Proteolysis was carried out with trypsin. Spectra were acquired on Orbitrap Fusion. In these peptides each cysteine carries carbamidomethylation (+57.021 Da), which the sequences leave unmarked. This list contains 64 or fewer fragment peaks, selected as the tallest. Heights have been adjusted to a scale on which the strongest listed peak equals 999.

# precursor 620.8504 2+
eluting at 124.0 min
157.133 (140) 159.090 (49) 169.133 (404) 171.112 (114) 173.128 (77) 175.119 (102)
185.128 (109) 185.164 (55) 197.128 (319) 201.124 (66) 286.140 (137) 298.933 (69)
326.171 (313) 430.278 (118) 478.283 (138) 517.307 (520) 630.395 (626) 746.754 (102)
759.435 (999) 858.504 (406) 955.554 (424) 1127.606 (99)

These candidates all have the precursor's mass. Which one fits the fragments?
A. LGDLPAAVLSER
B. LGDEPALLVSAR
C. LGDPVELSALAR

Option: C; peptide: LGDPVELSALAR.

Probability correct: 0.99
Peak assignments: 175.119 is y1, 430.278 is y4, 517.307 is y5, 630.395 is y6, 759.435 is y7, 858.504 is y8, 955.554 is y9, 478.283 is y9++, 1127.606 is y11, 171.112 is b2, 286.140 is b3, 157.133 is int(AL-CO), 169.133 is int(PV-CO), 173.128 is int(LS-CO), 185.128 is int(AL), 197.128 is int(PV), 201.124 is int(LS), 326.171 is int(PVE)